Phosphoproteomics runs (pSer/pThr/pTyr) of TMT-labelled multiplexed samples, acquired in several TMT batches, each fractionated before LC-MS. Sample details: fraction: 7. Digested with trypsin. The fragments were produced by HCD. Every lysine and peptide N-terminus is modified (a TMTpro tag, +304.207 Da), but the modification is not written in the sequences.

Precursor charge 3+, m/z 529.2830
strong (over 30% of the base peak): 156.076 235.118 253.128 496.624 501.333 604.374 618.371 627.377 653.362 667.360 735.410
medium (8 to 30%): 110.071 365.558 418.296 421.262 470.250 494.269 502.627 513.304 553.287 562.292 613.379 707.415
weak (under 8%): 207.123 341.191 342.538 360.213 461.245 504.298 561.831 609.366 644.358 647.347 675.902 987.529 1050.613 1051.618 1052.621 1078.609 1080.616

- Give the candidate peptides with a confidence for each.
  LT(ph)PSRPSPLPH (prob. 99%)

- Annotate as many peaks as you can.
  110.071 is imm(H); 156.076 is y1; 235.118 is y2-H2O; 253.128 is y2; 341.191 is int. PSR; 418.296 is b1; 421.262 is b5-H3PO4^2; 461.245 is b5-H2O^2; 470.250 is b5^2; 494.269 is y9^2; 496.624 is precursor-H3PO4^3; 501.333 is b2-H3PO4; 513.304 is b7-H3PO4^2; 553.287 is b7-H2O^2; 561.831 is b8-H3PO4^2; 562.292 is b7^2; 618.371 is b9-H3PO4^2; 647.347 is y6; 667.360 is b9^2; 987.529 is y9

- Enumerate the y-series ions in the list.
  y1, y2, y6 and y9.